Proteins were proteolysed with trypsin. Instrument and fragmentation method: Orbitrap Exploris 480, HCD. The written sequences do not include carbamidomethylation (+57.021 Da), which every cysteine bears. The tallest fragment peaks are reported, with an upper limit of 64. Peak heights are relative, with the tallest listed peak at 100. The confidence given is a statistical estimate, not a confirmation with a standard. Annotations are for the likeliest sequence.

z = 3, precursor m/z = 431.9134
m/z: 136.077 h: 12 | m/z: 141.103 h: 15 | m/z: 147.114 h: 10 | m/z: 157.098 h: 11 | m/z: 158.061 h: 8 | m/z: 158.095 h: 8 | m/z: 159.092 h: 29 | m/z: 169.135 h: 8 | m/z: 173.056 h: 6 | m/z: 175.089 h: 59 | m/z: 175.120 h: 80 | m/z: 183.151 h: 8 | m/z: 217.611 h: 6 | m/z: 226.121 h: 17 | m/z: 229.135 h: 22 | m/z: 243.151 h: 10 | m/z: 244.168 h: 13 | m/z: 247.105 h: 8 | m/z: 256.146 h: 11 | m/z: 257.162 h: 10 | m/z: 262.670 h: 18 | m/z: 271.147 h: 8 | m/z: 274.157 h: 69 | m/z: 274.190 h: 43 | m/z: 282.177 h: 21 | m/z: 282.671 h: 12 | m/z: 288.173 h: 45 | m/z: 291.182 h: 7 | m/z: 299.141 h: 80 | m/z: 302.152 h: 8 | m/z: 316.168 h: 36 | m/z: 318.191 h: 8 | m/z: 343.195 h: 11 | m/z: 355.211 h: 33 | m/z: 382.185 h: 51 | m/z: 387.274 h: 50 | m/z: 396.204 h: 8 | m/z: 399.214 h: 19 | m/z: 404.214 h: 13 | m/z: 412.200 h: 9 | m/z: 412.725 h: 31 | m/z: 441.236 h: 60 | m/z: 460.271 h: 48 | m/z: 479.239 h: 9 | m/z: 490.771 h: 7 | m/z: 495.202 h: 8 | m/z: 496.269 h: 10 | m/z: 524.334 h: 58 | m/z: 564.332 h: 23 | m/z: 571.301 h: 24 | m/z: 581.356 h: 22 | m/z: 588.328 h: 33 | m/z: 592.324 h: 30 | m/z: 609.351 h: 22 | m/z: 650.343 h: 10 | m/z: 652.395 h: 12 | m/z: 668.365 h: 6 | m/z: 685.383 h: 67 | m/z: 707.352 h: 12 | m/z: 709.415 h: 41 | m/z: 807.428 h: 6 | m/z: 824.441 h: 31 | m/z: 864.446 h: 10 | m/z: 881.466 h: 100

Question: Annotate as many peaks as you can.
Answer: 175.12 = y1, 274.19 = y2, 460.27 = y3, 588.33 = y4, 685.38 = y5, 343.20 = y5++, 399.21 = b3, 496.27 = b4, 609.35 = b5, 158.10 = y1-NH3, 257.16 = y2-NH3, 571.30 = y4-NH3, 382.19 = b3-NH3, 479.24 = b4-NH3, 592.32 = b5-NH3, 581.36 = a5, 412.20 = internal-PQW, 159.09 = immonium W

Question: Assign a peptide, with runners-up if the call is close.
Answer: QNRPIPQWVR
Certainty: 0.99